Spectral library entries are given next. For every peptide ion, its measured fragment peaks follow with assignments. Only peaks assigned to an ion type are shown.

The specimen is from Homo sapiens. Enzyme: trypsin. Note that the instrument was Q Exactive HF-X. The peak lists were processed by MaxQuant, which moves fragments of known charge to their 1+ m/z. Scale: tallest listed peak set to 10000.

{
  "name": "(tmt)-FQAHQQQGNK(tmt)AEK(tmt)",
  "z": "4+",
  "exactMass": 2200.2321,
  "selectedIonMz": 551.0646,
  "msms": [[101.071, 1736, "imm. Q"], [102.055, 392, "imm. E"], [110.072, 10000, "imm. H"], [120.081, 274, "imm. F"], [181.109, 404, "int(AH-CO)"], [209.104, 232, "int(AH)"], [230.171, 7212, "intact tag"], [257.125, 319, "int(QQ)"], [266.126, 425, "int(HQ)"], [349.245, 462, "a1"], [376.277, 2244, "y1"], [377.240, 1633, "b1"], [477.304, 488, "a2"], [485.260, 369, "b6 2+"], [505.298, 5396, "b2"], [505.322, 387, "y2"], [548.341, 1934, "a3"], [576.334, 7266, "b3"], [685.400, 6138, "a4"], [713.395, 4802, "b4"], [813.458, 747, "b10 2+"], [841.454, 2747, "b5"], [933.615, 693, "y4"], [1047.660, 616, "y5"], [1104.681, 4392, "y6"], [1215.715, 1676, "y7-NH3"], [1232.740, 2622, "y7"], [1343.777, 2207, "y8-NH3"], [1360.800, 2240, "y8"], [1470.847, 753, "y9-H2O"], [1471.834, 1636, "y9-NH3"], [1488.859, 1279, "y9"]]
}
Certainty: 99%

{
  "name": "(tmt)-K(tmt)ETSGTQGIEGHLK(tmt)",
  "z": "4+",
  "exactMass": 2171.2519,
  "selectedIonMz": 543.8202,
  "msms": [[101.071, 559, "imm. Q"], [102.055, 513, "imm. E"], [110.071, 5376, "imm. H"], [143.118, 341, "int(GI-CO)"], [167.093, 1117, "int(GH-CO)"], [171.113, 127, "int(GI)"], [195.088, 814, "int(GH)"], [223.156, 291, "int(HL-CO)"], [230.171, 2959, "intact tag"], [251.151, 300, "int(HL)"], [306.120, 235, "int(EGH-H2O)"], [308.173, 108, "int(GHL)"], [324.131, 346, "int(EGH)"], [376.277, 5078, "y1"], [406.747, 153, "y5 2+"], [489.361, 5410, "y2"], [559.434, 143, "a1"], [587.430, 276, "b1"], [615.350, 161, "b8-H2O 2+"], [626.420, 2140, "y3"], [683.442, 1688, "y4"], [688.476, 275, "a2"], [716.472, 423, "b2"], [789.526, 214, "a3"], [794.474, 536, "y5-H2O"], [812.485, 695, "y5"], [817.520, 313, "b3"], [876.558, 196, "a4"], [904.552, 502, "b4"], [961.574, 1210, "b5"], [982.592, 144, "y7"], [1034.626, 1429, "a6"], [1044.610, 1104, "b6-H2O"], [1062.622, 2534, "b6"], [1162.685, 1495, "a7"], [1172.674, 692, "b7-H2O"], [1190.681, 3513, "b7"], [1219.707, 550, "a8"], [1230.681, 540, "b8-NH3"], [1247.703, 10000, "b8"], [1332.793, 1223, "a9"], [1343.763, 254, "b9-NH3"], [1360.788, 1448, "b9"], [1461.833, 151, "a10"], [1489.830, 1272, "b10"], [1546.852, 1127, "b11"]]
}
Certainty: 99%

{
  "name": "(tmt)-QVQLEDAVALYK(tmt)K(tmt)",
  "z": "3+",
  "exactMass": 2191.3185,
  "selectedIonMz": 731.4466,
  "msms": [[101.071, 789, "imm. Q"], [102.055, 1053, "imm. E"], [136.076, 2001, "imm. Y"], [230.171, 10000, "intact tag"], [242.151, 327, "int(AVA)"], [330.235, 1350, "a1"], [358.162, 481, "int(LED)"], [358.230, 3760, "b1"], [376.277, 4761, "y1"], [429.303, 587, "a2"], [457.299, 1959, "b2"], [585.358, 2271, "b3"], [698.442, 1353, "b4"], [733.536, 1219, "y2"], [827.486, 519, "b5"], [896.599, 2231, "y3"], [942.512, 2605, "b6"], [1009.683, 1608, "y4"], [1013.550, 1826, "b7"], [1080.722, 2854, "y5"], [1112.621, 791, "b8"], [1179.791, 764, "y6"], [1183.656, 803, "b9"], [1250.828, 1821, "y7"], [1365.855, 887, "y8"], [1494.896, 684, "y9"], [1719.028, 311, "y11-NH3"], [1835.104, 573, "y12"], [2192.334, 6943, "p"]]
}
Certainty: 99%

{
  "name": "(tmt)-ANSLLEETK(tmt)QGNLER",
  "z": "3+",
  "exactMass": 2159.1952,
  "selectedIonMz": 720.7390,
  "msms": [[101.071, 527, "imm. Q"], [102.055, 536, "imm. E"], [112.087, 791, "imm. R-NH3"], [158.093, 594, "y1-NH3"], [175.119, 4953, "y1"], [230.171, 10000, "intact tag"], [273.213, 843, "a1"], [301.208, 1189, "b1"], [304.162, 214, "y2"], [415.251, 611, "b2"], [474.288, 285, "a3"], [502.283, 1311, "b3"], [587.375, 475, "a4"], [588.311, 405, "y5"], [615.368, 1673, "b4"], [716.372, 380, "y6"], [728.452, 925, "b5"], [857.495, 628, "b6"], [1174.674, 800, "y8"], [1303.721, 630, "y9"], [1416.849, 258, "a9"], [1432.758, 399, "y10"], [1444.846, 627, "b9"], [1545.840, 234, "y11"], [1629.925, 250, "b11"], [1726.944, 271, "b12-NH3"], [1743.970, 1279, "b12"]]
}
Certainty: 99%

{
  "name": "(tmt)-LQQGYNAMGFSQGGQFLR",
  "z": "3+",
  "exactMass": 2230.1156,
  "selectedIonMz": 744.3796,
  "msms": [[101.071, 2818, "imm. Q"], [104.053, 2316, "imm. M"], [120.081, 6380, "imm. F"], [136.076, 8094, "imm. Y"], [158.093, 1353, "y1-NH3"], [175.119, 4944, "y1"], [177.103, 1411, "int(GF-CO)"], [186.088, 1478, "int(QG)"], [205.098, 601, "int(GF)"], [216.099, 889, "int(SQ)"], [230.171, 8153, "intact tag"], [243.109, 1304, "int(QGG)"], [271.177, 705, "y2-NH3"], [273.118, 535, "int(SQG)"], [278.114, 1420, "int(YN)"], [288.204, 974, "y2"], [315.260, 767, "a1"], [335.135, 851, "int(GYN)"], [343.255, 2604, "b1"], [418.246, 571, "y3-NH3"], [435.272, 1104, "y3"], [471.314, 4153, "b2"], [571.378, 906, "a3"], [599.373, 4307, "b3"], [620.353, 1004, "y5"], [639.368, 473, "b4-NH3"], [656.395, 9390, "b4"], [677.375, 4817, "y6"], [788.407, 935, "y7-NH3"], [791.464, 1371, "a5"], [805.435, 1749, "y7"], [819.459, 3294, "b5"], [892.467, 3883, "y8"], [905.509, 646, "a6"], [933.502, 4859, "b6"], [976.545, 912, "a7"], [987.515, 835, "b7-NH3"], [1004.539, 10000, "b7"], [1039.535, 1158, "y9"], [1079.533, 517, "y10-NH3"], [1096.557, 4602, "y10"], [1135.578, 651, "b8"], [1192.601, 1146, "b9"], [1227.597, 1388, "y11"]]
}
Certainty: 99%

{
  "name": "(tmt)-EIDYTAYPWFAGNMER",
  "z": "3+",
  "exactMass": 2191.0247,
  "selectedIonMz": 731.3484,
  "msms": [[102.055, 607, "imm. E"], [104.053, 407, "imm. M"], [120.081, 4131, "imm. F"], [136.076, 10000, "imm. Y"], [158.093, 421, "y1-NH3"], [159.092, 1417, "imm. W"], [175.119, 2491, "y1"], [230.171, 8428, "intact tag"], [243.109, 365, "int(AGN)"], [331.219, 518, "a1"], [431.209, 462, "int(PWF)"], [472.297, 922, "b2"], [587.326, 4722, "b3"], [606.269, 934, "y5"], [677.306, 1724, "y6"], [750.389, 2096, "b4"], [823.443, 495, "a5"], [824.375, 2786, "y7"], [833.426, 1915, "b5-H2O"], [851.438, 2798, "b5"], [894.480, 380, "a6"], [922.475, 2681, "b6"], [1010.453, 1268, "y8"], [1085.538, 487, "b7"], [1107.508, 2571, "y9"]]
}
Certainty: 99%